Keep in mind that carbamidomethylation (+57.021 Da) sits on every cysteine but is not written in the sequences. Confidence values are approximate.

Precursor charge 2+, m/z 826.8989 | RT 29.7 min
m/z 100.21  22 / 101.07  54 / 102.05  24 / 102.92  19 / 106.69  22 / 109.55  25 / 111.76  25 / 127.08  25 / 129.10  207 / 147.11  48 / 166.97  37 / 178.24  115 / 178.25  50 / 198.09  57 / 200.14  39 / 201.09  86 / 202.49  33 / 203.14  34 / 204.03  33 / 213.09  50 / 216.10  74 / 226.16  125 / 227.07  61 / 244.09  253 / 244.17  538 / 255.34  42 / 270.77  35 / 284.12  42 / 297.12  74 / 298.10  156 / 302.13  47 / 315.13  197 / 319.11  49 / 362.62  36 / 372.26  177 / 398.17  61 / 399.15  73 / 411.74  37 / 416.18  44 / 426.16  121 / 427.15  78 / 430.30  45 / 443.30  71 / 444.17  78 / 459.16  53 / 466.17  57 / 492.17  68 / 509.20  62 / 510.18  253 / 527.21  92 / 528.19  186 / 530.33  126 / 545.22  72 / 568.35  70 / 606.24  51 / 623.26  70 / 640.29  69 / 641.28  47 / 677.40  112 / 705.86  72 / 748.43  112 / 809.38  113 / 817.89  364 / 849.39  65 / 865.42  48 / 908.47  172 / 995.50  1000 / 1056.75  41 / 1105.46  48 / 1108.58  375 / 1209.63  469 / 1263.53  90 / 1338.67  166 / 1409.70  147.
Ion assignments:
101.07	a1+
102.05	imm E
129.10	y1-H2O+
147.11	y1+
200.14	int(AK)
201.09	int(AE)
216.10	a2+
226.16	y2-H2O+
227.07	b2-NH3+
244.09	b2+
244.17	y2+
284.12	int(AET-H2O)
297.12	b3-H2O+
298.10	b3-NH3+
302.13	int(AET)
315.13	b3+
319.11	int(SCA)
372.26	y3+
426.16	b4-H2O+
427.15	b4-NH3+
443.30	y4+
444.17	b4+
466.17	int(SCAF)
527.21	b5-H2O+
528.19	b5-NH3+
530.33	y5+
545.22	b5+
640.29	b6-H2O+
641.28	b6-NH3+
677.40	y6+
748.43	y7+
817.89	precursor-H2O++
908.47	y8+
995.50	y9+
1105.46	b10-H2O+
1108.58	y10+
1209.63	y11+
1263.53	b12-H2O+
1338.67	y12+
1409.70	y13+
Hits:
1) QDAETISCAFSAKPK | firm
Chemical formula: C70H113N19O25S
Theoretical neutral mass: 1651.7876 Da
Cleavages seen: 13 of 14
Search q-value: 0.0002
Order not shown by the fragments: Q1-D2

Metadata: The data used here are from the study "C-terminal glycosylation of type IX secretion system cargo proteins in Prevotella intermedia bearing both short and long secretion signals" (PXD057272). The sample analysed here came from Prevotella intermedia ATCC 25611 = DSM 20706. Experimental condition: strain: ATCC 25611; medium: brain-heart infusion and tryptic soy broth with hemin, vitamin K and cysteine; time: 24 h growth. The sample was digested using trypsin. Fragmentation by HCD; spectra measured on Orbitrap Fusion Lumos.